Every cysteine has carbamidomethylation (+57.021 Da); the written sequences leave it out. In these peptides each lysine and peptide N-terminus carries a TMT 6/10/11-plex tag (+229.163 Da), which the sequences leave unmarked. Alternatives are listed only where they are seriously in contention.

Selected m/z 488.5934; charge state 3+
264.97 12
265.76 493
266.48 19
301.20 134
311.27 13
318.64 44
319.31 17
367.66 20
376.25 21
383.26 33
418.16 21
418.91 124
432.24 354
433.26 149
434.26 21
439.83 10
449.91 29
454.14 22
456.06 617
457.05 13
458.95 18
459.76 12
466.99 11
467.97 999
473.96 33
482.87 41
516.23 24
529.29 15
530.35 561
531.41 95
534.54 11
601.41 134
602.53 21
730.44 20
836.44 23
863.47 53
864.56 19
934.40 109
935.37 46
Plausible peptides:
  SHS[Phospho]LEAPGK, 75%
  S[Phospho]HSLEAPGK, 20%
Protein match: Disks large-associated protein 3 (Dlgap3, Q6PFD5) | Location: 183-191 | Neutral mass: 1462.758 Da
Fragment annotation under the best match: 265.76: y3++ | 301.20: y4++ | 318.64: b4-H3PO4++ | 376.25: y1 | 383.26: b5-H3PO4++ | 418.91: b6-H3PO4++ | 432.24: b5++ | 433.26: y2 | 434.26: y2 iso1 | 454.14: b2 | 456.06: prec-H3PO4+++ | 467.97: b6++ | 482.87: prec-H2O+++ | 516.23: b7++ | 530.35: y3 | 531.41: y3 iso1 | 601.41: y4 | 602.53: y4 iso1 | 730.44: y5 | 836.44: b6-H3PO4 | 863.47: b5 | 864.56: b5 iso1 | 934.40: b6 | 935.37: b6 iso1

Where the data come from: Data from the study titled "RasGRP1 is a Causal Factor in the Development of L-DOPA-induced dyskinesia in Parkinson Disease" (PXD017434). Source species: Mus musculus. Sample details: material: striatum; treatment: L-DOPA; extract: phosphopeptide enrichment (Fe-NTA). Proteins were digested with trypsin. MS/MS on Orbitrap Fusion, fragmentation by CID. Fragments were measured at unit resolution, so match them within 0.5 m/z.